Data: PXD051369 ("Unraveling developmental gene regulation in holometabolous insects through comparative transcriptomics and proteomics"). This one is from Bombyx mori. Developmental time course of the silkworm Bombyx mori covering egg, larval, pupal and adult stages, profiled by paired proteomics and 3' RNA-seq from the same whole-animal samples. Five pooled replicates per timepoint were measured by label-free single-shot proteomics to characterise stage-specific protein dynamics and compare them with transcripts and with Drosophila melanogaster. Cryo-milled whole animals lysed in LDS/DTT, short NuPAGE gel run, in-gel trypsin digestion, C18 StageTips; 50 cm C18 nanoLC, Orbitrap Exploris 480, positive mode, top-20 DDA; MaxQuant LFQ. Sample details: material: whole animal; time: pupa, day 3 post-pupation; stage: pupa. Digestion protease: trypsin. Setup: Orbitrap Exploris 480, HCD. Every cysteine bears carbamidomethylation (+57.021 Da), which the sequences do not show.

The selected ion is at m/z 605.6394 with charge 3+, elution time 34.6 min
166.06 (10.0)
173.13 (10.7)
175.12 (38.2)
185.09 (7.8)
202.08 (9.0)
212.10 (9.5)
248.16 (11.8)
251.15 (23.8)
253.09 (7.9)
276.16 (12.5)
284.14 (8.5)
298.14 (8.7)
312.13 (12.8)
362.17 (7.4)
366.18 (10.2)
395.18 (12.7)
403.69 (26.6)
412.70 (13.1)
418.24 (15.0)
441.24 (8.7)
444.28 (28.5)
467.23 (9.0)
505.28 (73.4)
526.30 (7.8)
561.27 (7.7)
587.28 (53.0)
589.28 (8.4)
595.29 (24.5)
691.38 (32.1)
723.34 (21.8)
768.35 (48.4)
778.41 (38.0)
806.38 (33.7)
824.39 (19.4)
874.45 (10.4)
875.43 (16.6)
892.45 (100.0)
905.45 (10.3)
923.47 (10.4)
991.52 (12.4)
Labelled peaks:
175.12 y(1)
202.08 internal NS
251.15 b(2)
253.09 internal HD
298.14 b(5)++
362.17 b(6)++
366.18 b(3)
403.69 b(7)-H2O++
412.70 b(7)++
418.24 y(4)
467.23 b(4)
505.28 y(5)
595.29 b(5)
691.38 y(7)
723.34 b(6)
778.41 y(8)
806.38 b(7)-H2O
824.39 b(7)
874.45 y(9)-H2O
875.43 y(9)-NH3
892.45 y(9)
905.45 b(8)-H2O
923.47 b(8)
991.52 y(10)
Call: IHDTQQTVNSSVSATAR (confidence 0.99)
Mods: none; Formula: C73H123N25O29; Calculated mass: 1813.8919 Da; Share of listed intensity explained: 69%; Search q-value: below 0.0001; Protein: t-SNARE coiled-coil homology domain-containing protein (733046, A0A8R2QYT7); Position in protein: 74-90; Protein's organism: Bombyx mori; Stretches of unproven order: I1-H2, S11-V12, A14-A16